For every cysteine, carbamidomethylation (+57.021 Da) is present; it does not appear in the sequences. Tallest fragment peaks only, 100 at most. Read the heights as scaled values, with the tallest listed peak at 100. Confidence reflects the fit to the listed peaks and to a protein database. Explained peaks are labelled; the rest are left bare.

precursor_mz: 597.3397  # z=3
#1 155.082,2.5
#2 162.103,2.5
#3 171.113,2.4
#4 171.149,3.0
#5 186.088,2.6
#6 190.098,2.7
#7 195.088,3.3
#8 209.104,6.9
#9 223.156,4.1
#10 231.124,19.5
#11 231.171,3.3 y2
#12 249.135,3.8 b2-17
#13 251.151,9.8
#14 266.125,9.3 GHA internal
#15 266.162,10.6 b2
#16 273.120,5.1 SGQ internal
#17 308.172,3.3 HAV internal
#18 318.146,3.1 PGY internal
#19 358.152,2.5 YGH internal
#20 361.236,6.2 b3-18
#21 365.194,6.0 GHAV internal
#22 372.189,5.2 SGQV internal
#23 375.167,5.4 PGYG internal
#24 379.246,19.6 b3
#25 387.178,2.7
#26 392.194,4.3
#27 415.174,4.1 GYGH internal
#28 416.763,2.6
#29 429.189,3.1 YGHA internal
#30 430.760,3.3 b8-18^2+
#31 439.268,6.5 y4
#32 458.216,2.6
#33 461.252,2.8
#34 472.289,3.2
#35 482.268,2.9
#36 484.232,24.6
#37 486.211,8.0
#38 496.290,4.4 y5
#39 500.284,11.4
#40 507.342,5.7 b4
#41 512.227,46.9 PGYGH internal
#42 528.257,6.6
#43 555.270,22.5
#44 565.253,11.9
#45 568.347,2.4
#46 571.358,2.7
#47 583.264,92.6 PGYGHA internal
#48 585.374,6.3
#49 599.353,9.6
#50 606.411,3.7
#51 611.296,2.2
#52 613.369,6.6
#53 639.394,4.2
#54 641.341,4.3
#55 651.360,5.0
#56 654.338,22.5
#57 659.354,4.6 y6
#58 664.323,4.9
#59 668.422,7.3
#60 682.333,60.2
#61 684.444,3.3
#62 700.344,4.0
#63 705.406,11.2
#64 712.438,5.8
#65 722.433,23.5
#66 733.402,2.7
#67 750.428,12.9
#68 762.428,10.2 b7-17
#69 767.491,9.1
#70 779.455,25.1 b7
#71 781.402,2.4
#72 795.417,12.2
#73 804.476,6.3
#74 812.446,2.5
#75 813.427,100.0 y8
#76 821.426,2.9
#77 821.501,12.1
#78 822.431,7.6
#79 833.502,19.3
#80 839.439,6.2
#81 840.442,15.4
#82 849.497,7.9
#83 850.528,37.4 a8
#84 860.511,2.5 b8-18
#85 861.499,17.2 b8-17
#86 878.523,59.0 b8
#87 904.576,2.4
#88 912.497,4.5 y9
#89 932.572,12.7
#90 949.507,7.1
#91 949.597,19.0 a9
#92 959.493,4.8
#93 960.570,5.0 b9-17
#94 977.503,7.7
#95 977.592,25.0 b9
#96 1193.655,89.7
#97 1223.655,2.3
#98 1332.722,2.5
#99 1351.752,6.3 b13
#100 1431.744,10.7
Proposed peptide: KHLKSGQVVPGYGHAVL (confidence 98%)
Mass error: -1.5 ppm
Share of listed intensity explained: 48%
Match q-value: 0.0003
Protein match: Probable citrate synthase, mitochondrial (cts-1, P34575)
Location: 336-352
Taxon: Caenorhabditis elegans

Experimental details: The material is from Caenorhabditis elegans. The sample: strain: syp-4::ha(ie29); gfp::cosa-1(meIs8); genotype: HA-tagged SYP-4, GFP-tagged COSA-1; material: meiotic nuclei from germline; time: young adult (48 hours after L1); medium: peptone-enriched nematode growth medium with E. coli OP50; treatment: bait: anti-HA antibody (SYP-4::HA); extract: anti-HA immunoprecipitation, in-gel digestion. Digestion protease: chymotrypsin.